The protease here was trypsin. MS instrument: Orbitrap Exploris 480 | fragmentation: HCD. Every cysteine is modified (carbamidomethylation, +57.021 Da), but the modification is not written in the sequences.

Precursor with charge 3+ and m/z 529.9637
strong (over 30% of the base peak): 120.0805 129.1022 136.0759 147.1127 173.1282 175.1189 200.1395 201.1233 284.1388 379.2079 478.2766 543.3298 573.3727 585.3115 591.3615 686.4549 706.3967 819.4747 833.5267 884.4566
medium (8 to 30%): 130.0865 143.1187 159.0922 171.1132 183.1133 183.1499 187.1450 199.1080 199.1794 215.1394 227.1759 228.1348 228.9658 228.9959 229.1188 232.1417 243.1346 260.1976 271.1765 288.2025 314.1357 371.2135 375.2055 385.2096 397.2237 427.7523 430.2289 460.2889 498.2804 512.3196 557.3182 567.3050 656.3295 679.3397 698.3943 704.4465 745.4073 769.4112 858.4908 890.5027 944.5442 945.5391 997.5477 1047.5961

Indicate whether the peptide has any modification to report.
No, none to report.

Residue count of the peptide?
The peptide has 13 residues.

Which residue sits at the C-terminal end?
K = lysine.

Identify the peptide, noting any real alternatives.
PTDVKDIIYPWLK (0.99)

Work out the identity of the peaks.
y1 +K: 147.1127
y2 +L: 260.1976
y4 +PW: 543.3298
y5 +Y: 706.3967
y6 +I: 819.4747
y8 +DI: 1047.5961
b2 +PT: 199.1080
b3 +D: 314.1357
b6 +VKD: 656.3295
b7 +I: 769.4112
b7++: 385.2096
y1-H2O: 129.1022
y1-NH3: 130.0865
a2: 171.1132
internal PWL: 397.2237
Y immonium: 136.0759
W immonium: 159.0922

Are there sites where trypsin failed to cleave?
missed=1; after K5.